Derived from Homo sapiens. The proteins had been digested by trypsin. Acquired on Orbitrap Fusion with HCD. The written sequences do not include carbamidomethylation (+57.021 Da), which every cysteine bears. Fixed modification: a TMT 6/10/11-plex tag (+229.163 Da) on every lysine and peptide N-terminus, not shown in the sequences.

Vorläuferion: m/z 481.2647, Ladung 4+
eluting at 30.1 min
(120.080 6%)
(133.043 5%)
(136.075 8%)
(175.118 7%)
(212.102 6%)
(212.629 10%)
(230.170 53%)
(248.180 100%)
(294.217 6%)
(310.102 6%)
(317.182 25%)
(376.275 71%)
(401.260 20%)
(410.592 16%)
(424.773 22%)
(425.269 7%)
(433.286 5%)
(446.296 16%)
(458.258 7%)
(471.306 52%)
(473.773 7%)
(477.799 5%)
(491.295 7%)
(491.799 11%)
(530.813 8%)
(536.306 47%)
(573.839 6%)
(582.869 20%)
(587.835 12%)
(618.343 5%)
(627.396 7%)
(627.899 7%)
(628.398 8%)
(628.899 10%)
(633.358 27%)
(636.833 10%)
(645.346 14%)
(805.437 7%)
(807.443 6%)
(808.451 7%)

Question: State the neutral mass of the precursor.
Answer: 1921.030 Da. Working: subtract the proton mass 1.00728 from the m/z, then multiply by 4.

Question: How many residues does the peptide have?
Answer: It contains 10 residues.

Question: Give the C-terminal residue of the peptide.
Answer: Lysine (K).

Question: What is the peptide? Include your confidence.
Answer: KFNDPNDPCK
Confidence: 0.99
Runners-up: none

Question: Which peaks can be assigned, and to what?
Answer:
| m/z | ion |
|---|---|
| 376.275 | y1 |
| 536.306 | y2 |
| 633.358 | y3 |
| 317.182 | y3^2 |
| 294.217 | b1^2 |
| 424.773 | b3^2 |
| 530.813 | b5^2 |
| 587.835 | b6^2 |
| 645.346 | b7^2 |
| 473.773 | b4-NH3^2 |
| 636.833 | b7-NH3^2 |
| 120.080 | imm(F) |
| 133.043 | imm(C(cam)) |
| 230.170 | tag ion |

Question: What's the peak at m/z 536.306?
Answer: The ion y2 gives the peak at m/z 536.306; it corresponds to the last 2 residues (CK), charge 1+.

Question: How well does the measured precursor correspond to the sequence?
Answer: Calculation gives m/z 481.2657, hence an error of -2.0 ppm.

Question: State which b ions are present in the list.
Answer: b1, b3, b5, b6 and b7.